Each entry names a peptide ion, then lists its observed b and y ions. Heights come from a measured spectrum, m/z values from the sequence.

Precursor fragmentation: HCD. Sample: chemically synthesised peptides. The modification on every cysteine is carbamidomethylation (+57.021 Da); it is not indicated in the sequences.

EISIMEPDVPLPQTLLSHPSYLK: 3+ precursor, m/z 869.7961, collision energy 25
147.113	43	y1
243.134	57	b2
260.197	38	y2
330.166	97	b3
443.250	79	b4
510.292	20	y4
574.291	48	b5
607.345	60	y5
692.385	112	y12^2
703.333	64	b6
797.454	310	y14^2
831.436	42	y7
846.988	104	y15^2
904.501	33	y16^2
944.520	60	y8
953.028	999	y17^2
1017.549	174	y18^2
1057.604	32	y9
1083.069	245	y19^2
1139.611	49	y20^2
1183.127	92	y21^2
1383.763	90	y12
1593.900	78	y14

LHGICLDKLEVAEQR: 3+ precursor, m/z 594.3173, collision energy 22
175.119	17	y1
251.150	432	b2
301.666	6	y5^2
303.178	104	y2
308.172	34	b3
366.188	5	y6^2
405.202	4	b7^2
421.256	35	b4
422.730	33	y7^2
432.220	46	y3
469.250	31	b8^2
486.777	52	y8^2
503.257	122	y4
525.792	118	b9^2
544.291	16	y9^2
581.286	35	b5
590.313	190	b10^2
600.833	21	y10^2
602.326	178	y5
639.847	91	b11^2
675.366	37	b12^2
680.848	103	y11^2
694.370	34	b6
731.368	160	y6
737.390	51	y12^2
739.887	72	b13^2
765.901	999	y13^2
809.397	66	b7
834.430	20	y14^2
844.452	77	y7
937.492	32	b8
972.547	8	y8

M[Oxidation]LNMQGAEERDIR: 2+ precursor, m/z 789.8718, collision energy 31
175.119	152	y1
261.127	51	b2
288.203	999	y2
375.170	35	b3
403.230	29	y3
559.331	34	y4
688.374	43	y5
716.354	40	y12^2
1291.541	219	b11

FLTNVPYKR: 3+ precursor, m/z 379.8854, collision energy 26
175.119	59	y1
261.160	63	b2
282.169	68	y4^2
303.214	15	y2
331.703	51	y5^2
362.207	8	b3
388.724	72	y6^2
439.248	688	y7^2
466.277	48	y3
476.250	15	b4
495.790	344	y8^2
563.330	999	y4
575.319	7	b5
662.398	158	y5
776.441	123	y6
877.489	31	y7

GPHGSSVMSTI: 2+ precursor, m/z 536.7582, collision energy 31
132.102	526	y1
155.081	25	b2
233.150	941	y2
292.140	145	b3
311.651	31	b7^2
320.182	127	y3
349.162	53	b4
377.171	82	b8^2
420.687	50	b9^2
436.194	82	b5
451.222	29	y4
471.211	18	b10^2
523.226	114	b6
622.294	872	b7
753.335	999	b8
840.367	541	b9
941.415	301	b10

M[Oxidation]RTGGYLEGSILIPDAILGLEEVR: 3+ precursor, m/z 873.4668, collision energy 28
175.119	54	y1
491.227	67	b9^2
532.273	41	y4
534.743	109	b10^2
591.285	141	b11^2
606.335	314	y11^2
647.827	268	b12^2
662.877	70	y12^2
702.378	232	y6
704.369	83	b13^2
815.462	100	y7
845.927	63	b16^2
928.546	55	y8
1068.478	100	b10
1181.562	165	b11
1211.663	999	y11
1294.646	157	b12
1324.747	80	y12
1407.730	219	b13

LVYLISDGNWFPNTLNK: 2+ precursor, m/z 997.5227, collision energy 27
213.160	160	b2
261.156	122	y2
374.240	100	y3
376.223	494	b3
489.307	384	b4
686.383	999	y6
833.452	173	y7
1019.531	117	y8
1190.595	187	y10
1305.622	200	y11
1392.654	604	y12
1505.738	200	y13

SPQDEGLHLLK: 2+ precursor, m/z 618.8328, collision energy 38
147.113	846	y1
185.092	724	b2
260.197	805	y2
313.151	160	b3
373.281	448	y3
428.178	235	b4
432.696	480	b8^2
489.238	72	b9^2
510.340	624	y4
526.790	40	y9^2
557.220	36	b5
575.317	502	y10^2
614.242	80	b6
623.424	94	y5
680.445	441	y6
727.326	198	b7
809.488	428	y7
864.385	275	b8
924.515	999	y8
977.469	98	b9
1052.573	382	y9

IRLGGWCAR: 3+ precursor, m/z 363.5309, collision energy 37
175.119	655	y1
203.597	18	y3^2
246.156	566	y2
270.192	232	b2
383.277	17	b3
406.187	999	y3
440.298	100	b4
488.251	38	y8^2
497.319	468	b5
592.266	57	y4
649.287	23	y5
683.399	18	b6
706.309	45	y6
819.393	18	y7

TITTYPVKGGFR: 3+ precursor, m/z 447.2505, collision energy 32
175.119	83	y1
215.139	241	b2
282.666	54	y5^2
316.187	14	b3
322.187	24	y2
332.200	26	y6^2
379.209	44	y3
380.727	830	y7^2
436.230	350	y4
462.259	541	y8^2
512.782	91	y9^2
563.306	691	y10^2
564.325	405	y5
619.848	32	y11^2
663.394	156	y6
760.446	999	y7
923.510	159	y8
1024.557	20	y9

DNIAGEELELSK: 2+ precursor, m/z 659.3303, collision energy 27
147.113	25	y1
230.077	999	b2
234.145	70	y2
343.161	423	b3
347.229	85	y3
414.198	93	b4
471.220	14	b5
476.271	63	y4
488.253	8	y9^2
544.795	43	y10^2
589.356	54	y5
600.262	14	b6
718.398	101	y6
729.305	13	b7
842.389	9	b8
847.441	83	y7
904.462	779	y8
971.432	10	b9
975.499	959	y9
1084.516	4	b10
1088.583	109	y10

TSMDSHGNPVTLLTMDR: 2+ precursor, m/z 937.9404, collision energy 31
175.119	225	y1
522.234	179	y4
659.245	160	b6
677.351	368	y12^2
716.267	127	b7
720.867	194	y13^2
748.402	81	y6
830.310	311	b8
843.901	117	y15^2
849.450	230	y7
887.417	127	y16^2
948.518	103	y8
1045.571	999	y9
1159.614	223	y10
1216.635	789	y11
1353.694	90	y12
1440.726	90	y13

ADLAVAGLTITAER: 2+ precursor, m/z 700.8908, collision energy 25
175.119	23	y1
187.071	12	b2
300.155	262	b3
304.162	16	y2
371.193	369	b4
375.199	44	y3
470.261	291	b5
476.246	99	y4
515.798	18	y10^2
541.298	152	b6
551.317	15	y11^2
589.330	95	y5
598.320	56	b7
607.859	21	y12^2
690.378	265	y6
711.404	55	b8
803.462	123	y7
812.451	22	b9
860.484	751	y8
931.521	999	y9
1026.583	4	b11
1030.589	355	y10
1101.626	99	y11
1214.710	8	y12